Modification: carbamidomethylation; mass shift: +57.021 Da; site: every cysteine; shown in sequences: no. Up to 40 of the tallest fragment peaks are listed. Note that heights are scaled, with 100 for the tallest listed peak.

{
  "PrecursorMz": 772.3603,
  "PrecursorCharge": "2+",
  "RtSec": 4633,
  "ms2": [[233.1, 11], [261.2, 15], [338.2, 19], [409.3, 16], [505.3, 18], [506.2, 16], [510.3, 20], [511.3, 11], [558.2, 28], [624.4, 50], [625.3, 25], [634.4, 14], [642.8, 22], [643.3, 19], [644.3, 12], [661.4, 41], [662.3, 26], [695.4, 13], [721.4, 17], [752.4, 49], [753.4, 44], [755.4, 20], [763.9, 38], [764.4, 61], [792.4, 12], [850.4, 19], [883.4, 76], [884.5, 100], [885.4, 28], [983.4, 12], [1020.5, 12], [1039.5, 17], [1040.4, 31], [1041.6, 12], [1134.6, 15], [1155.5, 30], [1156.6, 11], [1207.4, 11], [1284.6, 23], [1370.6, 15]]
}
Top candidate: FLEDGVMQNTAYR (very high, 99%)
Elemental formula: C67H102N18O22S
Error: -4.9 ppm
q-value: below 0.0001
Protein's organism: Prymnesium parvum
Peak annotations:
a2 233.1
b2 261.2
y2 338.2
y3 409.3
b4 505.3
y4 510.3
y5 624.4
y5 isotope 625.3
b6-H2O 643.3
b6 661.4
y6 752.4
b7 792.4
y7 883.4
y9 1039.5

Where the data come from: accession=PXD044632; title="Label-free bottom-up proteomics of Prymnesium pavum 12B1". Taxon: Prymnesium parvum. Experimental condition: strain: 12B1; material: lyophilized cell pellet; extract: tryptic peptides (urea/SDS lysate). Proteins were proteolysed with trypsin. Setup: Orbitrap Fusion, CID. Fragment m/z values are accurate only to about 0.5.